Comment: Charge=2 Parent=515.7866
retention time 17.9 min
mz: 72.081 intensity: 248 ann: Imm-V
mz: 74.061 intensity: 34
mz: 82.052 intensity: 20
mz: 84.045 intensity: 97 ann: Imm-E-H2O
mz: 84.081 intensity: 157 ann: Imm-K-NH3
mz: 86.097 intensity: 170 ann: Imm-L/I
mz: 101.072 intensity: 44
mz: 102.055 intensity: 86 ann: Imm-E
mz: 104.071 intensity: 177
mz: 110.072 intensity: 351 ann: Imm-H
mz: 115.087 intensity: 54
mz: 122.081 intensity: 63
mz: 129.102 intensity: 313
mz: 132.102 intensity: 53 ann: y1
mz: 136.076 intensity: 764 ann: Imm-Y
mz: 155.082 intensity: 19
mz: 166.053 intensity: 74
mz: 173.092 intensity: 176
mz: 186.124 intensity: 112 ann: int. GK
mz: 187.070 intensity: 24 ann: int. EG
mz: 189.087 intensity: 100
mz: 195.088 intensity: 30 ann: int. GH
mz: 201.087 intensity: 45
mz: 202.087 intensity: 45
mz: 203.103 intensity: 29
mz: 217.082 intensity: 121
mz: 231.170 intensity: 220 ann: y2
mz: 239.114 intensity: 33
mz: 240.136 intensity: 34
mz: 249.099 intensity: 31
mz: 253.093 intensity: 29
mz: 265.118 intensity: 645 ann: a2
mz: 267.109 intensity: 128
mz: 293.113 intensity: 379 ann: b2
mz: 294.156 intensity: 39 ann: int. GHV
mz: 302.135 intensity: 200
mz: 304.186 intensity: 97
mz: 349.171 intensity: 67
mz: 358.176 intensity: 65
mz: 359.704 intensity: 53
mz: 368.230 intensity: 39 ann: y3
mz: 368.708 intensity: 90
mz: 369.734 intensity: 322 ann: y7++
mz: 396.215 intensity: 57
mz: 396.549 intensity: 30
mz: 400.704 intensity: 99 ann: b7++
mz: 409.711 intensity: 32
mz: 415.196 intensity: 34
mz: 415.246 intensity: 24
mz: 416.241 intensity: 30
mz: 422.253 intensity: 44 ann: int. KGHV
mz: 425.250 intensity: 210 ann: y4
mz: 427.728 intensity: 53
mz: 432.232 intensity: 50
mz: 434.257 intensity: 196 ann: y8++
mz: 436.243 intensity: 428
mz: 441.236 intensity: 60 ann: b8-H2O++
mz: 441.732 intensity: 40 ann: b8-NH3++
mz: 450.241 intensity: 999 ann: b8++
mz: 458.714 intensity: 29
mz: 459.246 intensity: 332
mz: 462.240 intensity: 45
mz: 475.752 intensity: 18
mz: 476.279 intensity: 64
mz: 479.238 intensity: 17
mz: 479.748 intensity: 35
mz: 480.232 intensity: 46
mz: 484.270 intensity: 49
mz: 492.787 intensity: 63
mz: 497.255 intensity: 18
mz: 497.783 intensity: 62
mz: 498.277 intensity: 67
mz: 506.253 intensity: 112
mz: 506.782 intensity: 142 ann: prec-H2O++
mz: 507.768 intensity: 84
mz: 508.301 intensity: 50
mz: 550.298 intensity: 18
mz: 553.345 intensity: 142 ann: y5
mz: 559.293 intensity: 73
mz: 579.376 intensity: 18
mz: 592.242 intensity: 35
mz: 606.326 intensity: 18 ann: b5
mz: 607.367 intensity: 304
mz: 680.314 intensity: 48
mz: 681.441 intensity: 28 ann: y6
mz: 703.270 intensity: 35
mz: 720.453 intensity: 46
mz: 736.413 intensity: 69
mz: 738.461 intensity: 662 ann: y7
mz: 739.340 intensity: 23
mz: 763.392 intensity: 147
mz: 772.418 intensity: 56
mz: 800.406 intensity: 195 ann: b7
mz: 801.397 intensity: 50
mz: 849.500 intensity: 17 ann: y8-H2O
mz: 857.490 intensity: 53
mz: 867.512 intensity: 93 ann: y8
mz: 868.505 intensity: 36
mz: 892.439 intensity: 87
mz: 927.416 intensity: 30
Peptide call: YEGKKGHVL
Confidence: confident
Could also be: nothing close
PTMs: none; Formula: C47H75N13O13; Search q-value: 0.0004; Protein: Nuclear receptor corepressor 2 (NCOR2, Q9Y618); Precursor neutral mass: 1029.559 Da

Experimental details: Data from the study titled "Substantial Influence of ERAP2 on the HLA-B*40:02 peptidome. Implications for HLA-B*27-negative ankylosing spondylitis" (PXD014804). The sample was taken from Homo sapiens. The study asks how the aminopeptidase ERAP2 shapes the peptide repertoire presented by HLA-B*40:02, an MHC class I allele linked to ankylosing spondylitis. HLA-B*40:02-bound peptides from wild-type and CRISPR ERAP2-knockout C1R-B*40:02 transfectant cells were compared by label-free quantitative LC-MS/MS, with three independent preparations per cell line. Experimental condition: strain: HMy2.C1R transfected with HLA-B*40:02; material: B lymphoblastoid cells; extract: HLA class I-bound peptides (W6/32 immunoaffinity, acid elution). No protease was used to prepare these peptides. Peptides were fragmented with HCD and the spectra were recorded on Q Exactive.